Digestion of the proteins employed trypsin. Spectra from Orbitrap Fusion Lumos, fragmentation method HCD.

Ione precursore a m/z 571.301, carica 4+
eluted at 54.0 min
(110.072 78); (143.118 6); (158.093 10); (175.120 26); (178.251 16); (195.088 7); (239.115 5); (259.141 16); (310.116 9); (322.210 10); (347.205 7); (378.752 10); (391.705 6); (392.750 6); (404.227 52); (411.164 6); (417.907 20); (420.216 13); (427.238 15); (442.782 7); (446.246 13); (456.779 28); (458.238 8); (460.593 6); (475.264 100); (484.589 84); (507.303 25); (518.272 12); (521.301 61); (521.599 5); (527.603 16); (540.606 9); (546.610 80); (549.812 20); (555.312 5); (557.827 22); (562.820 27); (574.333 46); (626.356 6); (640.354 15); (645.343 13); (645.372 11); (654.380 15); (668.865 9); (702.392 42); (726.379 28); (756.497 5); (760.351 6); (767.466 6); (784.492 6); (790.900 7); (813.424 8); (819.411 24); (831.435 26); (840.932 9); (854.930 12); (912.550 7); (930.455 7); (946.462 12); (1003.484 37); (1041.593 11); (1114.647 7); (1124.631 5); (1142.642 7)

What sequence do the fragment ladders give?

The precursor, m/z 571.301 with charge state 4+, has neutral mass 2281.175 Da.

We read the y series from the C-terminus, starting from water plus a proton (19.018):
y1 175.120: +156.102 = R
y3 347.205: +172.085 = a gap, perhaps A + T
y4 404.227: +57.022 = G
y5 475.264: +71.037 = A
y6 574.333: +99.069 = V
y7 645.372: +71.039 = A
y8 702.392: +57.020 = G
y9 831.435: +129.043 = E
y10 946.462: +115.027 = D
y11 1003.484: +57.022 = G
Delta mass, final y ion to intact peptide (MH+): 1278.70 = a stretch of undetermined residues

b series (read from the N-terminus; start 1.007, a proton):
b? 784.492: +783.485 = a stretch of undetermined residues
b? 912.550: +128.058 = Q
b? 1041.593: +129.043 = E
b? 1142.642: +101.049 = T

Given the precursor mass, the b ion at 1142.642 and the y ion at 1003.484 break bonds that are 137.06 apart: H

From these steps alone: [783.485 Da]QETHGDEGAVAG[172.085 Da]R.

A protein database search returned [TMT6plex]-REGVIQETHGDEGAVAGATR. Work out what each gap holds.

The gap of 783.485 is [TMT6plex]-REGVI, calculated 783.481.
The gap of 172.085 is AT, calculated 172.085.
Total: 2281.161 Da calculated, 2281.175 Da from the precursor.

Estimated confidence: almost certain
Fragment ions: imm. H = 110.072 | y1-NH3 = 158.093 | y1 = 175.120 | internal HG = 195.088 | internal TH = 239.115 | y2-NH3 = 259.141 | internal HGD = 310.116 | y3 = 347.205 | b5 2+ = 392.750 | y4 = 404.227 | internal THGD = 411.164 | b9 3+ = 427.238 | b10 3+ = 446.246 | b6 2+ = 456.779 | y5-NH3 = 458.238 | y5 = 475.264 | b11 3+ = 484.589 | b7 2+ = 521.301 | b12 3+ = 527.603 | b13 3+ = 546.610 | b3-NH3 = 555.312 | b8-H2O 2+ = 562.820 | y6 = 574.333 | b9 2+ = 640.354 | y7 = 645.372 | b4-NH3 = 654.380 | b10 2+ = 668.865 | y8 = 702.392 | b11 2+ = 726.379 | a5 = 756.497 | b5-NH3 = 767.466 | b5 = 784.492 | b12 2+ = 790.900 | y9-H2O = 813.424 | b13 2+ = 819.411 | y9 = 831.435 | b14 2+ = 854.930 | b6 = 912.550 | y10 = 946.462 | y11 = 1003.484 | b7 = 1041.593 | a8 = 1114.647 | b8-H2O = 1124.631 | b8 = 1142.642